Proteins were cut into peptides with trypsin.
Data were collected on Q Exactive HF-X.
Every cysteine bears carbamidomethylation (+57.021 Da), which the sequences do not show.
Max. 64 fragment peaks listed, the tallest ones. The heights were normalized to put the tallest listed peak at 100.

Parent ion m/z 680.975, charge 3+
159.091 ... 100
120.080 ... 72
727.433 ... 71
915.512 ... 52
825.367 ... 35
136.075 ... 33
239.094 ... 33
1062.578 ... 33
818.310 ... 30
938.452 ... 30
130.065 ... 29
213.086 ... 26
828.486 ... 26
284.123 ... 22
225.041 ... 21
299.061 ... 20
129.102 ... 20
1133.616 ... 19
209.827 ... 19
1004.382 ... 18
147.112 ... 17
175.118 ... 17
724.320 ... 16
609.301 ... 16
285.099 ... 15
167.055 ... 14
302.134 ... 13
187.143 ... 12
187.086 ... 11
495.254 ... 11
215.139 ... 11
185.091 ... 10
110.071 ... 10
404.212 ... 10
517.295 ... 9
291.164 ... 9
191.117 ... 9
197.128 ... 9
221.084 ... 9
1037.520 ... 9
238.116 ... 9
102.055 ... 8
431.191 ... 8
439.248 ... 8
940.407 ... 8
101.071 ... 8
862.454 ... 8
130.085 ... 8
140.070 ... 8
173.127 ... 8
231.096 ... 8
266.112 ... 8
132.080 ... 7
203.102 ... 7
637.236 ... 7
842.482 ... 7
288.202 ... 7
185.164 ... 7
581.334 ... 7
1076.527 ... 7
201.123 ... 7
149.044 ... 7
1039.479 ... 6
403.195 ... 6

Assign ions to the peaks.
- y1, 147.112
- y3, 291.164
- y5, 495.254
- y6, 609.301
- y7, 724.320
- y8, 825.367
- y9, 938.452
- y10, 1037.520
- b2, 285.099
- b7, 818.310
- b8, 1004.382
- y1-H2O, 129.102
- y1-NH3, 130.085
- b6-H2O, 637.236
- imm(H), 110.071
- imm(F), 120.080
- imm(Y), 136.075
- imm(W), 159.091

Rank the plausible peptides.
HM[+15.9949]PDGTYWVLTDNGFGSK
Certainty: near certain

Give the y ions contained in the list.
y1, y3, y5, y6, y7, y8, y9 and y10.

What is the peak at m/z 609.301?
The signal at m/z 609.301 corresponds to y6, namely the last 6 residues (NGFGSK), charge 1+.